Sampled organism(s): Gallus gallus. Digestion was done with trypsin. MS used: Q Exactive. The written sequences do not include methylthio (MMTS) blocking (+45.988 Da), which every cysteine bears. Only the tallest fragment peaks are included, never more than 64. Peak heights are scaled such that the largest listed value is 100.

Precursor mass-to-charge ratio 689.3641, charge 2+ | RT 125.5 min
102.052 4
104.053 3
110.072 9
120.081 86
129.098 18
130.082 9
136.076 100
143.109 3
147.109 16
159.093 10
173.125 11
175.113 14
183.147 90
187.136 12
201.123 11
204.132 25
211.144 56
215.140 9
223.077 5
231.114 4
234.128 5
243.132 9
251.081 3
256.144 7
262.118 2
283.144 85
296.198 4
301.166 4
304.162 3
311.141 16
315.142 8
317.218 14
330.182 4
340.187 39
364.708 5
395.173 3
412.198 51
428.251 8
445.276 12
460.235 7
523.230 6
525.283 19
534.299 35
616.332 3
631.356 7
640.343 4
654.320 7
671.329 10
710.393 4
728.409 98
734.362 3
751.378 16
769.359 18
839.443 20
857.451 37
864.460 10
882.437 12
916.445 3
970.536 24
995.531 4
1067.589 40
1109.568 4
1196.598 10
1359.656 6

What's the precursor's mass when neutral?
Take the m/z, subtract 1.00728, multiply what remains by 2, and you get 1376.714 Da.

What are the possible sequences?
FYPLEPWQIGK
Chance of being right: 99%
Alternative assignments: n/a

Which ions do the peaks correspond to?
136.076 imm(Y), 728.409 y6, 120.081 imm(F), 283.144 a2, 211.144 internal-PL, 412.198 internal-PWQ, 1067.589 y9, 340.187 internal-PLE, 857.451 y7, 534.299 y9^2, 204.132 y2, 970.536 y8, 839.443 y7-H2O, 525.283 internal-PWQI, 751.378 internal-PLEPWQ, 311.141 b2, 317.218 y3, 445.276 y4, 159.093 imm(W), 215.140 internal-LE-CO, 243.132 internal-LE, 428.251 y4-NH3, 631.356 y5, 364.708 y6^2

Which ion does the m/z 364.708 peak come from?
m/z 364.708, ion y6^2, the last 6 residues (PWQIGK), charge 2+.

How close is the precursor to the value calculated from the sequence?
Theoretical m/z = 689.3637, thus error = +0.6 ppm.

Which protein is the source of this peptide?
D-dopachrome decarboxylase (DDT, Q5ZMG0), residues 100 to 110.

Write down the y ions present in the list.
y2, y3, y4, y5, y6, y7, y8 and y9.